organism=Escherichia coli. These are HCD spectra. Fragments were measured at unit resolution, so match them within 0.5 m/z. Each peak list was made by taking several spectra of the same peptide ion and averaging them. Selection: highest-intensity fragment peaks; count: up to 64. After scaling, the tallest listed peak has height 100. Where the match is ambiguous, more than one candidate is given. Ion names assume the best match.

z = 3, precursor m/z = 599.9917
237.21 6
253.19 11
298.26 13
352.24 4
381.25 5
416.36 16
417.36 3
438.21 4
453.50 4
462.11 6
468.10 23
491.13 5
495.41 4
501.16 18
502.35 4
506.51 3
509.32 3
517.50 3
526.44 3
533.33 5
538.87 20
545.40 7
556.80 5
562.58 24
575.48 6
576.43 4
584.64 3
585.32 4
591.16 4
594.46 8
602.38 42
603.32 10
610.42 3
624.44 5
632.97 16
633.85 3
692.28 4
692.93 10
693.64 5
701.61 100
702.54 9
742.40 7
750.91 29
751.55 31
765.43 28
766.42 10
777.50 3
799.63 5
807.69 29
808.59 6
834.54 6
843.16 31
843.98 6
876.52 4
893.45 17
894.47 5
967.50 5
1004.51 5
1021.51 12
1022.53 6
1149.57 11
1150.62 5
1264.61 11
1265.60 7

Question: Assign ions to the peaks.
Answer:
* 416.36 = y4
* 545.40 = y5 +E
* 602.38 = y6 +G
* 765.43 = y7 +Y
* 893.45 = y8 +Q
* 1021.51 = y9 +Q
* 1149.57 = y10 +K
* 575.48 = y10^2
* 1264.61 = y11 +D
* 632.97 = y11^2
* 701.61 = y12^2 +H
* 468.10 = y12^3
* 750.91 = y13^2 +V
* 501.16 = y13^3
* 807.69 = y14^2 +I
* 538.87 = y14^3
* 843.16 = y15^2 +A
* 562.58 = y15^3
* 298.26 = b3 +IAI
* 777.50 = b7
* 453.50 = b8^2 +Q
* 517.50 = b9^2 +Q
* 585.32 = y6-NH3
* 1004.51 = y9-NH3
* 417.36 = y4+i
* 603.32 = y6+i
* 766.42 = y7+i
* 894.47 = y8+i
* 1022.53 = y9+i
* 1150.62 = y10+i
* 1265.60 = y11+i

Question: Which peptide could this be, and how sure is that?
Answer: IAIVHDKQQYGEGLAR - 0.99

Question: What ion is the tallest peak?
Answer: m/z 701.61 is identified as y12^2, representing the last 12 residues (HDKQQYGEGLAR), charge 2+.

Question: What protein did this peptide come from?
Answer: Leu/Ile/Val-binding protein (livJ, P0AD96), residues 164 to 179.

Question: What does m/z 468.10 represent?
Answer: Assignment for m/z 468.10: y12^3, i.e. the last 12 residues (HDKQQYGEGLAR), charge 3+.

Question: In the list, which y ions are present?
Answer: y4, y5, y6, y7, y8, y9, y10, y11, y12, y13, y14 and y15.